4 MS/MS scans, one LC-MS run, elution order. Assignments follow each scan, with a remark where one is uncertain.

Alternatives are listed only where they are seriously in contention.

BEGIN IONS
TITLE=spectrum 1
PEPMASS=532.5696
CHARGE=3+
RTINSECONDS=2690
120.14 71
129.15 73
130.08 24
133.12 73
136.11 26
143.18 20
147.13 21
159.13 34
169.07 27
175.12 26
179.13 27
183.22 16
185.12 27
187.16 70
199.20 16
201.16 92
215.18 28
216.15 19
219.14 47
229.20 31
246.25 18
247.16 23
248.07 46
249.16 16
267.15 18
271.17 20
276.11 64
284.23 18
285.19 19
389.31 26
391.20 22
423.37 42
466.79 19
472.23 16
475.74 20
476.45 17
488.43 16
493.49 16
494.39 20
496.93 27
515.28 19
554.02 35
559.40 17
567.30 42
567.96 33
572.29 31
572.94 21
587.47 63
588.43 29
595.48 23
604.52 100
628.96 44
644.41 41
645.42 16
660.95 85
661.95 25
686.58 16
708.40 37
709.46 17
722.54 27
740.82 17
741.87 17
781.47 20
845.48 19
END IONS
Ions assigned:
* 120.14 = imm F
* 175.12 = y1
* 248.07 = a2
* 276.11 = y2 or b2
* 389.31 = y3
* 423.37 = y7++
* 472.23 = b4-H2O
* 496.93 = y8++
* 554.02 = y9++
* 595.48 = b10-H2O++ or y10-H2O++
* 604.52 = y10++ or b10++
* 660.95 = y11++ or b11++
* 708.40 = y6
* 709.46 = y6 M+1
* 740.82 = y12++
* 845.48 = y7
Plausible peptides:
  N(deam)C(cam)LTNFHGM(ox)DLTR (confidence 80%)
  NC(cam)LTN(deam)FHGM(ox)DLTR (confidence 15%)
Same sequence; the site is what is uncertain.
Species: Homo sapiens
Measured neutral mass: 1594.687 Da

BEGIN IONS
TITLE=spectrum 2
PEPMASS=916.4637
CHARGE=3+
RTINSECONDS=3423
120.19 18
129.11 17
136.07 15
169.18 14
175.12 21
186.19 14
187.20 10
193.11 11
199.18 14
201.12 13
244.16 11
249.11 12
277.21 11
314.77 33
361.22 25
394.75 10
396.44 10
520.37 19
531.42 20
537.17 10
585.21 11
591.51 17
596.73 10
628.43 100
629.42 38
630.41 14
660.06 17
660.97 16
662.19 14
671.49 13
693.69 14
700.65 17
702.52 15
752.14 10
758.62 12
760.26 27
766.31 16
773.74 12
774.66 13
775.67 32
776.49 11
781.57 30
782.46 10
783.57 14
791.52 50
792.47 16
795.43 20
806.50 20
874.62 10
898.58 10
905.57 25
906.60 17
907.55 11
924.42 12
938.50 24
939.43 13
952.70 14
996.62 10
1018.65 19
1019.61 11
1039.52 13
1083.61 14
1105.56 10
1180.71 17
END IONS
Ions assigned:
* 136.07 = imm Y
* 244.16 = b2
* 520.37 = b4
* 591.51 = b5
* 702.52 = b14-H2O++
* 775.67 = b22+++
* 791.52 = y22-H2O+++
* 806.50 = b7
* 905.57 = b8
* 906.60 = b8 M+1
* 1018.65 = b9
* 1019.61 = b9 M+1
Plausible peptides:
  KDLYANTVLSGGTTMYPGIADRM(ox)QK with an M+1 precursor (confidence 55%)
  KDLYANTVLSGGTTM(ox)YPGIADRMQK with an M+1 precursor (confidence 30%)
Same sequence; the site is what is uncertain.
Measured neutral mass: 2746.369 Da (M+1 peak)

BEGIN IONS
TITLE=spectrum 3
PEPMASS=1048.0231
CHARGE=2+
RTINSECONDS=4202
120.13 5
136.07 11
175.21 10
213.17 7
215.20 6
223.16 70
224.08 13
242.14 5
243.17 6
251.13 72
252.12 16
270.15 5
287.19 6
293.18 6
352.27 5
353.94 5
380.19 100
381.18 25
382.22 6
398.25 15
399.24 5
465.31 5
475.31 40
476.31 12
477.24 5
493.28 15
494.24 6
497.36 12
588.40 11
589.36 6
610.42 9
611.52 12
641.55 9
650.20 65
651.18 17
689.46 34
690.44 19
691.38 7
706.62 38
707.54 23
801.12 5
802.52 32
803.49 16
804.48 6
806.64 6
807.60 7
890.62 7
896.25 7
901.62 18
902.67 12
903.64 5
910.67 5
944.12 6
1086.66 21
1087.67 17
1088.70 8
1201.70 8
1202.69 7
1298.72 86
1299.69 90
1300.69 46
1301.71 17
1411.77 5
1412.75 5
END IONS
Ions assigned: no assignments
Plausible peptides: none found
Measured neutral mass: 2094.032 Da

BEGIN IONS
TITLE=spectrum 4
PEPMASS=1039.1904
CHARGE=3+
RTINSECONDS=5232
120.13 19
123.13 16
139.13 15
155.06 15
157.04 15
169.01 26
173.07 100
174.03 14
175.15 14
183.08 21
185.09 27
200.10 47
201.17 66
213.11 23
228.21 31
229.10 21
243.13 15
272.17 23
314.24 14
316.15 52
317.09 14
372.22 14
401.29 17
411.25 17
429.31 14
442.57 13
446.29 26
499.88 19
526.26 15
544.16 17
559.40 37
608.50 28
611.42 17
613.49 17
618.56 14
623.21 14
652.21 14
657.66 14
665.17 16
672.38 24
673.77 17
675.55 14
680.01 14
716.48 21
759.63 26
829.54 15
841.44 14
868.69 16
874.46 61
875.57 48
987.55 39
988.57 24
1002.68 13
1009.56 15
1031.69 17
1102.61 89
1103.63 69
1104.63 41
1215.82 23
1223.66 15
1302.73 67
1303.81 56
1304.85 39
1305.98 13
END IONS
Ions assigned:
* 120.13 = b2++
* 228.21 = y2-H2O
* 411.25 = a4
* 446.29 = y4
* 526.26 = a5
* 559.40 = y5
* 608.50 = y11++
* 672.38 = y6
* 841.44 = b8
* 874.46 = y8
* 987.55 = y9
* 1102.61 = y10
* 1103.63 = y10 M+1
* 1215.82 = y11
Plausible peptides:
  THISDTSVVLSM(ox)DNNRNLDLDSIIAEVK (confidence 99%)
Elemental formula: C130H219N37O49S
Monoisotopic mass: 3114.5503 Da
Error: -0.3 ppm
Share of listed intensity explained: 29%
Measured neutral mass: 3114.549 Da

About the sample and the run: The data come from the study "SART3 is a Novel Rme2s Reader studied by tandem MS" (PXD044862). Taxon: Homo sapiens. The sample: strain: HEK293T; material: cells; extract: GFP-Trap immunoprecipitation. Digestion enzyme: trypsin. The fragmentation method was HCD, and the measurements were made on Orbitrap Fusion. Fragment m/z values are accurate only to about 0.5.